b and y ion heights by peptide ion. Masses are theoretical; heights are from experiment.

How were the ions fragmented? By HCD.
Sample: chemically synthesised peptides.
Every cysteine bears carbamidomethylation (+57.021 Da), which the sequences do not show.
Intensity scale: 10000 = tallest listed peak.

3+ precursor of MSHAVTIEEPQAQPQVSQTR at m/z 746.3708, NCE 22
(404.225,100) (y3)
(408.222,4299) (y7²⁺)
(427.176,100) (b4)
(472.251,400) (y8²⁺)
(491.257,900) (y4)
(499.734,300) (b9²⁺)
(507.770,100) (y9²⁺)
(526.244,600) (b5)
(548.261,200) (b10²⁺)
(590.326,600) (y5)
(612.290,1500) (b11²⁺)
(620.326,5601) (y11²⁺)
(627.292,200) (b6)
(647.808,2600) (b12²⁺)
(684.847,200) (y12²⁺)
(711.838,3301) (b13²⁺)
(718.384,400) (y6)
(740.376,900) (b7)
(749.368,200) (y13²⁺)
(815.437,10000) (y7)
(824.393,300) (b15²⁺)
(869.419,800) (b8)
(873.928,700) (b16²⁺)
(943.496,1500) (y8)
(998.461,5098) (b9)
(1014.533,900) (y9)
(1142.591,100) (y10)
(1223.573,500) (b11)
(1239.644,400) (y11)
(1294.610,600) (b12)
(1422.668,1300) (b13)

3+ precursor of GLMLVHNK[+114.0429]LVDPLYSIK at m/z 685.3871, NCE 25
(147.113,600) (y1)
(171.113,2500) (b2)
(260.197,200) (y2)
(302.153,3301) (b3)
(347.229,700) (y3)
(360.718,1300) (y6²⁺)
(415.237,1100) (b4)
(418.232,200) (y7²⁺)
(504.276,1500) (b8²⁺)
(510.292,500) (y4)
(514.306,600) (b5)
(524.308,100) (y9²⁺)
(560.818,2900) (b9²⁺)
(610.353,2300) (b10²⁺)
(623.376,300) (y5)
(645.377,500) (y10²⁺)
(651.365,800) (b6)
(667.866,2300) (b11²⁺)
(702.398,700) (y11²⁺)
(720.429,7002) (y6)
(765.408,400) (b7)
(770.928,3101) (y12²⁺)
(772.935,200) (b13²⁺)
(820.462,5098) (y13²⁺)
(835.456,6001) (y7)
(877.004,6201) (y14²⁺)
(897.982,200) (b15²⁺)
(934.524,5498) (y8)
(942.524,10000) (y15²⁺)
(1007.545,500) (b8)
(1047.609,1500) (y9)
(1120.630,400) (b9)
(1334.725,200) (b11)
(1403.789,200) (y11)

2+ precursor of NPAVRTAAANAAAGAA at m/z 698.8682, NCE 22
(161.092,800) (y2)
(283.140,200) (b3)
(289.151,1000) (y4)
(360.188,600) (y5)
(382.208,300) (b4)
(483.759,300) (b10²⁺)
(519.278,1700) (b11²⁺)
(545.268,500) (y7)
(554.797,1500) (b12²⁺)
(590.315,400) (b13²⁺)
(616.305,400) (y8)
(618.826,10000) (b14²⁺)
(641.847,300) (y15²⁺)
(654.344,4900) (b15²⁺)
(710.394,700) (b7)
(781.432,700) (b8)
(852.469,900) (b9)
(966.512,600) (b10)
(1015.528,300) (y12)
(1037.549,900) (b11)
(1108.586,1300) (b12)
(1236.644,300) (b14)

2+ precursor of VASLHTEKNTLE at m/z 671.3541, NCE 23
(148.060,600) (y1)
(171.113,600) (b2)
(258.145,600) (b3)
(261.145,1000) (y2)
(362.192,300) (y3)
(371.229,300) (b4)
(476.235,200) (y4)
(486.243,1000) (y8²⁺)
(490.762,200) (b9²⁺)
(508.288,1300) (b5)
(541.285,2400) (b10²⁺)
(542.785,500) (y9²⁺)
(586.301,1899) (y10²⁺)
(597.828,10000) (b11²⁺)
(604.330,400) (y5)
(609.336,500) (b6)
(621.820,600) (y11²⁺)
(733.373,400) (y6)
(738.378,400) (b7)
(834.420,1500) (y7)
(866.473,400) (b8)
(971.479,1500) (y8)
(980.516,400) (b9)
(1081.564,800) (b10)
(1171.595,100) (y10)
(1194.648,200) (b11)

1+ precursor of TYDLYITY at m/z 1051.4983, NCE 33
(182.081,300) (y1)
(265.118,1899) (b2)
(283.129,1100) (y2)
(380.145,10000) (b3)
(493.229,3201) (b4)
(656.293,1500) (b5)
(769.377,100) (b6)

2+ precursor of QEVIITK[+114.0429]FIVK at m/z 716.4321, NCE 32
(147.113,2400) (y1)
(246.181,2300) (y2)
(258.108,4299) (b2)
(357.177,3999) (b3)
(359.265,1000) (y3)
(470.261,700) (b4)
(506.334,1400) (y4)
(748.472,1700) (y5)
(849.519,8799) (y6)
(962.603,10000) (y7)
(1075.687,6001) (y8)
(1174.756,2900) (y9)

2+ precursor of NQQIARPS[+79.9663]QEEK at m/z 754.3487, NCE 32
(147.113,3201) (y1)
(243.109,7598) (b2)
(276.155,4500) (y2)
(371.167,6099) (b3)
(405.198,1200) (y3)
(484.251,2200) (b4)
(533.257,900) (y4)
(555.289,1400) (b5)
(711.390,10000) (b6)
(797.308,900) (y6)
(953.409,1100) (y7)
(1024.446,1600) (y8)
(1137.530,1400) (y9)
(1232.542,1700) (b10)
(1265.589,1000) (y10)

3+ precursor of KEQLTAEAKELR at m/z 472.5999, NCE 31
(175.119,4001) (y1)
(258.145,1091) (b2)
(273.174,2546) (y4²⁺)
(288.203,6363) (y2)
(300.671,545) (b5²⁺)
(308.692,10000) (y5²⁺)
(373.214,909) (y6²⁺)
(386.203,1091) (b3)
(400.711,182) (b7²⁺)
(408.732,2546) (y7²⁺)
(417.246,8548) (y3)
(436.230,545) (b8²⁺)
(459.256,3637) (y8²⁺)
(499.287,1637) (b4)
(515.798,2364) (y9²⁺)
(545.341,5637) (y4)
(564.798,545) (b10²⁺)
(579.828,3456) (y10²⁺)
(600.335,1455) (b5)
(616.378,7089) (y5)
(644.349,6002) (y11²⁺)
(671.372,2728) (b6)
(745.420,3817) (y6)
(800.415,2364) (b7)
(816.457,4001) (y7)
(871.452,909) (b8)
(917.505,3817) (y8)
(1030.589,1637) (y9)

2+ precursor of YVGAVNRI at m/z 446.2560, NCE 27
(263.139,1200) (b2)
(320.160,300) (b3)
(402.246,300) (y3)
(501.314,600) (y4)
(572.352,400) (y5)
(629.373,10000) (y6)
(728.441,900) (y7)

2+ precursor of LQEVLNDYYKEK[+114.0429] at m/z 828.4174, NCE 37
(242.150,10000) (b2)
(261.156,2600) (y1)
(371.193,7700) (b3)
(390.198,1600) (y2)
(470.261,1000) (b4)
(518.293,8198) (y3)
(681.357,3601) (y4)
(844.420,1899) (y5)
(959.447,1400) (y6)
(1073.490,1500) (y7)
(1186.574,1300) (y8)
(1414.685,400) (y10)